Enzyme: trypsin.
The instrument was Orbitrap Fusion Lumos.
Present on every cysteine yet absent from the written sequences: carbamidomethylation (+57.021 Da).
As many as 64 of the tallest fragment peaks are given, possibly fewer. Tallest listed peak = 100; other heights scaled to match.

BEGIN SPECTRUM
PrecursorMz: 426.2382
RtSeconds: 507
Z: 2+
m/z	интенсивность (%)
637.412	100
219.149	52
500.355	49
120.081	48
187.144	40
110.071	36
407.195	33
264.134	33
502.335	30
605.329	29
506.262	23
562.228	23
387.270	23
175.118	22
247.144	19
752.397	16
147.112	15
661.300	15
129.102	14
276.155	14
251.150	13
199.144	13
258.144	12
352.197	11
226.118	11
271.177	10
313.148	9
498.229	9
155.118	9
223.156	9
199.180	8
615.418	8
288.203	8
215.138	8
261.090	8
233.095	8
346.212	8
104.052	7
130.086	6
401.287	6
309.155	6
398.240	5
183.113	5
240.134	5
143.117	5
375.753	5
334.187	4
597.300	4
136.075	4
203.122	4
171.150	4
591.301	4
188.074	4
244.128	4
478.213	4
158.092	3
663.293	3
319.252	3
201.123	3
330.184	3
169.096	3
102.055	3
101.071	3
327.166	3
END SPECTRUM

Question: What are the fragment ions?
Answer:
* 147.11 = y1
* 276.16 = y2
* 407.20 = y3
* 506.26 = y4
* 605.33 = y5
* 752.40 = y6
* 247.14 = b2
* 346.21 = b3
* 129.10 = y1-H2O
* 130.09 = y1-NH3
* 258.14 = y2-H2O
* 219.15 = a2
* 330.18 = int. VVM
* 102.06 = imm(E)
* 104.05 = imm(M)
* 120.08 = imm(F)

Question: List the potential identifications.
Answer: VFVVMEK
Confidence: confident, 99%

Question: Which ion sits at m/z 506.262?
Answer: m/z 506.262 is identified as y4, representing the last 4 residues (VMEK), charge 1+.

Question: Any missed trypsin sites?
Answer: None present.